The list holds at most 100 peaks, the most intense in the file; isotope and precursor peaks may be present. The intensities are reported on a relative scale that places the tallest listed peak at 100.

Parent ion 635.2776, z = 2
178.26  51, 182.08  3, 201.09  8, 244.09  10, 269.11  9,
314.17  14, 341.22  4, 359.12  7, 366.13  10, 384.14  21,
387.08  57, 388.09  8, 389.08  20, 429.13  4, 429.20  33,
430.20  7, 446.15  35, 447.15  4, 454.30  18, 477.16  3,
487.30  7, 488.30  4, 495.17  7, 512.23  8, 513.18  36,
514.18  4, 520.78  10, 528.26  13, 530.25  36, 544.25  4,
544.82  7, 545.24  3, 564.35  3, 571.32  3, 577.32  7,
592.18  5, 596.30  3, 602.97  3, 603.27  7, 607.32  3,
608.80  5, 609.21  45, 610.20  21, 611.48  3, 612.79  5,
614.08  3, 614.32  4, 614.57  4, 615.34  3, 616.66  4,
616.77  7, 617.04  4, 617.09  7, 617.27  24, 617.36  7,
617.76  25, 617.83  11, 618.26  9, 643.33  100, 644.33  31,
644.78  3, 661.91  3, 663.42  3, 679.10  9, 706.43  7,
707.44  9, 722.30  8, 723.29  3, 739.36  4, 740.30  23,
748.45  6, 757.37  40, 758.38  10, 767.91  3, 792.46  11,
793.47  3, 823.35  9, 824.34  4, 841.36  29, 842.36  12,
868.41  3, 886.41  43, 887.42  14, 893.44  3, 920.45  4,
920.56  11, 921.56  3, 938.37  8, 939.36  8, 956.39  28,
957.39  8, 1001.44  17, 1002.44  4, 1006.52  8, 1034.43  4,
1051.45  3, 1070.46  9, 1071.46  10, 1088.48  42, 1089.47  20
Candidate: AELDTLNEDSY (confidence 99%)
Modifications: none
Mass error: -0.2 ppm
Bond coverage: 9 of 10
Neutral mass: 1268.541 Da
Residues whose order the peaks leave open: A1-E2
Assignments: 182.08 [y1], 269.11 [y2], 384.14 [y3], 513.18 [y4], 740.30 [y6], 841.36 [y7], 956.39 [y8], 201.09 [b2], 314.17 [b3], 429.20 [b4], 530.25 [b5], 643.33 [b6], 757.37 [b7], 886.41 [b8], 1001.44 [b9], 1088.48 [b10], 366.13 [y3-H2O], 495.17 [y4-H2O], 609.21 [y5-H2O], 610.20 [y5-NH3], 722.30 [y6-H2O], 823.35 [y7-H2O], 938.37 [y8-H2O], 939.36 [y8-NH3], 1051.45 [y9-H2O], 512.23 [b5-H2O], 739.36 [b7-H2O], 868.41 [b8-H2O], 1070.46 [b10-H2O], 1071.46 [b10-NH3], 615.34 [a6], 244.09 [int. NE], 359.12 [int. NED], 446.15 [int. NEDS], 430.20 [b4 M+1], 447.15 [int. NEDS M+1], 514.18 [y4 M+1], 644.33 [b6 M+1], 758.38 [b7 M+1], 824.34 [y7-H2O M+1], 842.36 [y7 M+1], 887.42 [b8 M+1], 957.39 [y8 M+1], 1002.44 [b9 M+1], 1089.47 [b10 M+1]

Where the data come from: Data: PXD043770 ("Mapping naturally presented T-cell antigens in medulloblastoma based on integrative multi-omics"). This one is from Homo sapiens. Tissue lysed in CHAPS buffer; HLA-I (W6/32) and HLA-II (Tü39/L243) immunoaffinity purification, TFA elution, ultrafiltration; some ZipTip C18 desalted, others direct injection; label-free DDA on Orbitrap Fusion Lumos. Experimental condition: material: brain tumor tissue; clinical group: medulloblastoma; extract: HLA class I immunoprecipitation (W6/32). Sample preparation did not include digestion with a protease. How were the spectra acquired? On Orbitrap Fusion Lumos, using CID.